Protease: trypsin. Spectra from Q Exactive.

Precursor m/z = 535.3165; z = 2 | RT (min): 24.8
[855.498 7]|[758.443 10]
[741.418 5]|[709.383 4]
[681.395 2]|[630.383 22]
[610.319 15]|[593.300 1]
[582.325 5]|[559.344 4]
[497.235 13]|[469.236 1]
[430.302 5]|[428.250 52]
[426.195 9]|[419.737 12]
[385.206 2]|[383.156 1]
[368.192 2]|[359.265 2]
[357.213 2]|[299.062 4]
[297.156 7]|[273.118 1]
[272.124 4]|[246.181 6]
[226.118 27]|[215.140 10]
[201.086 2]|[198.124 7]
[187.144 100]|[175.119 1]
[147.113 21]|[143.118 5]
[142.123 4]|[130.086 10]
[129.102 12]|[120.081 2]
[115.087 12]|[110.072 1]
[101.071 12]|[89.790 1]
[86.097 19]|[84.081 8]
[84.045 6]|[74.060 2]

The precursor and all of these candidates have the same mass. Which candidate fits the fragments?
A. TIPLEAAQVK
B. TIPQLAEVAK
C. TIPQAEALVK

Choice C (TIPQAEALVK). How many b and y ions match? 6 for A, 6 for B and 10 for C.

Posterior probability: 99%
Fragment annotation:
- 147.113: y1
- 246.181: y2
- 359.265: y3
- 430.302: y4
- 559.344: y5
- 630.383: y6
- 758.443: y7
- 855.498: y8
- 428.250: y8 2+
- 215.140: b2
- 129.102: y1-H2O
- 130.086: y1-NH3
- 741.418: y7-NH3
- 419.737: y8-NH3 2+
- 74.060: a1
- 187.144: a2
- 198.124: int PQ-CO
- 201.086: int AE
- 226.118: int PQ
- 272.124: int AEA
- 297.156: int PQA
- 385.206: int AEAL
- 426.195: int PQAE
- 497.235: int PQAEA
- 610.319: int PQAEAL
- 84.045: immonium E-H2O
- 84.081: immonium K-NH3
- 86.097: immonium L/I
- 101.071: immonium Q